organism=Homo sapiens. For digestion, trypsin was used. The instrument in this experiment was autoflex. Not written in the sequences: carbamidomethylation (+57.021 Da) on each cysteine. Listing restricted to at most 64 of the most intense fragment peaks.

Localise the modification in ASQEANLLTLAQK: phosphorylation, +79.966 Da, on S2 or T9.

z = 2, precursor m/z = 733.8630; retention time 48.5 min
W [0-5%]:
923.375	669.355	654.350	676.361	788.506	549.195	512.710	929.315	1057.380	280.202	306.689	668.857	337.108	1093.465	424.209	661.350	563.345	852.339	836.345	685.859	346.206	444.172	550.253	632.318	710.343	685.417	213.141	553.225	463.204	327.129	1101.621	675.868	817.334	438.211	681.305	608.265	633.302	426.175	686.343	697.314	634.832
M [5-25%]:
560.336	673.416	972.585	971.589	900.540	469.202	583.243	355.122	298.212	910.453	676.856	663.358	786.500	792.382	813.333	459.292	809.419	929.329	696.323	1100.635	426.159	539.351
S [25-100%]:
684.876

The modified site is S2, giving AS[Phospho]QEANLLTLAQK. S2, not T9, is consistent with y5 at 560.336, y6 at 673.416 and y9 at 971.589.

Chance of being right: 0.99
Annotated peaks: y3 (346.206), y4 (459.292), y5 (560.336), y6 (673.416), y7 (786.500), y8 (900.540), y9 (971.589), y10 (1100.635), b5-H3PO4 (469.202), b6-H3PO4 (583.243), b7-H3PO4 (696.323), b8-H3PO4 (809.419), b9-H3PO4 (910.453), precursor-H3PO4++ (684.876), y9 iso1 (972.585)